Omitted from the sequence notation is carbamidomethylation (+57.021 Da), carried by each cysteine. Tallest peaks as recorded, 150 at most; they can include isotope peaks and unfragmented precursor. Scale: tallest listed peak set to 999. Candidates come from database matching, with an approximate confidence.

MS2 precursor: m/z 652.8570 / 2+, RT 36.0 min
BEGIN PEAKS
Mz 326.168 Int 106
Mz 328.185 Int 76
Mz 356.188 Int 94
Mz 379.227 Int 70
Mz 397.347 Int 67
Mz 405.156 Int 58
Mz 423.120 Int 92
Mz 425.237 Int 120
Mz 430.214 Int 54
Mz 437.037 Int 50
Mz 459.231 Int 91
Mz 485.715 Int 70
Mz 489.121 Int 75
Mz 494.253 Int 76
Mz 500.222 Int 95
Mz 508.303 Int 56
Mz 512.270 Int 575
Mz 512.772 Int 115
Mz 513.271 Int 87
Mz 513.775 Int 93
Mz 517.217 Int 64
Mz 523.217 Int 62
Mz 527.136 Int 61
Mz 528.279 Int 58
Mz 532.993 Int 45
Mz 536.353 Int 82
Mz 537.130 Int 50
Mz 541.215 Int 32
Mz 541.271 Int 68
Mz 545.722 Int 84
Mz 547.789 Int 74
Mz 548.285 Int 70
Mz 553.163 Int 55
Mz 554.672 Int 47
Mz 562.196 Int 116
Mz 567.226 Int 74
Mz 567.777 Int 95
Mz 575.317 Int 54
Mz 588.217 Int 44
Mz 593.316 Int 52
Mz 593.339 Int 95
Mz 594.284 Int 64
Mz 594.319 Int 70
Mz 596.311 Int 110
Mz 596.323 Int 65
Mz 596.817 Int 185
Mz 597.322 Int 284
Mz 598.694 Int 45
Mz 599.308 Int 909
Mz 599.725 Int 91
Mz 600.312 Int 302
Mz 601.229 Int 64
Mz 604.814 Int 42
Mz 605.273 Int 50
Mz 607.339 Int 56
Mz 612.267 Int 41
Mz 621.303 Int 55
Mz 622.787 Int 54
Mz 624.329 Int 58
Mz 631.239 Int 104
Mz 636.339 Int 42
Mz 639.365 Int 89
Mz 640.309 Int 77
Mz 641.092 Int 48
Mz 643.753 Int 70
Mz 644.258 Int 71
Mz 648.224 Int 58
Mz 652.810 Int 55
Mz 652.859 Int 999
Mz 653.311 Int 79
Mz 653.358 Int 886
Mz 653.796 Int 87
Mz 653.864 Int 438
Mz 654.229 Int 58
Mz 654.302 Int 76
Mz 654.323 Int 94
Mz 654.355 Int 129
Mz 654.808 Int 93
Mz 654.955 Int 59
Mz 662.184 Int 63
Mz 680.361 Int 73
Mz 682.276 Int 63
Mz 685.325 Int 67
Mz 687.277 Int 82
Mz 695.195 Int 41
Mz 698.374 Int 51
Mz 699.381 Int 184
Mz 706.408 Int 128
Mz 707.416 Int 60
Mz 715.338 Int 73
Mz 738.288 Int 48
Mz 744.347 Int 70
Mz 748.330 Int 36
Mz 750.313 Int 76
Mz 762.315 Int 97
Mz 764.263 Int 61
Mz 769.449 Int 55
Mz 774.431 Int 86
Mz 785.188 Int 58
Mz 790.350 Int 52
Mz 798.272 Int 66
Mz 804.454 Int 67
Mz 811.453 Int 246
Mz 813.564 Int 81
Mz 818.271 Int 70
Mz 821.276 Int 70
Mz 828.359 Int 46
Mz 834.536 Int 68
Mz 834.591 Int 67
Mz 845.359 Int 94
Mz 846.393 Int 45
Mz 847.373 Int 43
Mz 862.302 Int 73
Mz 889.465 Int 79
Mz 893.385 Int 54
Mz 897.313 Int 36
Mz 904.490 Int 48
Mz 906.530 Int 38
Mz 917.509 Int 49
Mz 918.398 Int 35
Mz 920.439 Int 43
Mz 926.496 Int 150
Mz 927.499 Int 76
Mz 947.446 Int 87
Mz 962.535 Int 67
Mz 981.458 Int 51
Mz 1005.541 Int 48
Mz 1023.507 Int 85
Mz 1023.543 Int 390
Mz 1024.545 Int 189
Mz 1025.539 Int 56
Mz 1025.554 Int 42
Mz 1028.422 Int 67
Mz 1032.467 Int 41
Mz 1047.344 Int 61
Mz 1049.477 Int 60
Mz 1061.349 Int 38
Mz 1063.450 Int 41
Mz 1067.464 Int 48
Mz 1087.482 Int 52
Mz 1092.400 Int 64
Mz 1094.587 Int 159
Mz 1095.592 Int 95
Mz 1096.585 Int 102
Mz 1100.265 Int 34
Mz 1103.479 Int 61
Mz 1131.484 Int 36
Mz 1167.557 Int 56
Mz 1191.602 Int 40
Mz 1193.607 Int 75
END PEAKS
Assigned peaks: int. PDI 326.17, int. DIV 328.19, b_4+ 379.23, int. PDIV 425.24, b_5+ 494.25, y_9++ 512.27, y_9++ isotope 512.77, y_9++ 2nd isotope 513.27, y_9++ 3rd isotope 513.78, y_10++ 547.79, y_10++ isotope 548.29, y_11++ 596.32, y_5+ 599.31, y_5+ isotope 600.31, b_6+ 607.34, prec++ 652.86, prec++ isotope 653.36, prec++ 2nd isotope 653.86, y_6-H2O+ 680.36, y_6+ 698.37, b_7+ 706.41, b_7+ isotope 707.42, y_7+ 811.45, b_9+ 904.49, y_8+ 926.50, y_8+ isotope 927.50, y_9-H2O+ 1005.54, y_9+ 1023.54, y_9+ isotope 1024.55, y_9+ 2nd isotope 1025.55, y_10+ 1094.59, y_10+ isotope 1095.59, y_11+ 1191.60
Proposed peptides: {"IPAPDIVPTPER": "99%"}
Modifications: none
Chemical formula: C59H97N15O18
Backbone bonds with an ion: 8 of 11
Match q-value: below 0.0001

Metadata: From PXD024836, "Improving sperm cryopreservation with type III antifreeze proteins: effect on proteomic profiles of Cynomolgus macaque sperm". Conditions of this sample: organism: Macaca fascicularis; material: sperm. Proteolytic enzyme: trypsin. The peptides were measured on timsTOF Pro.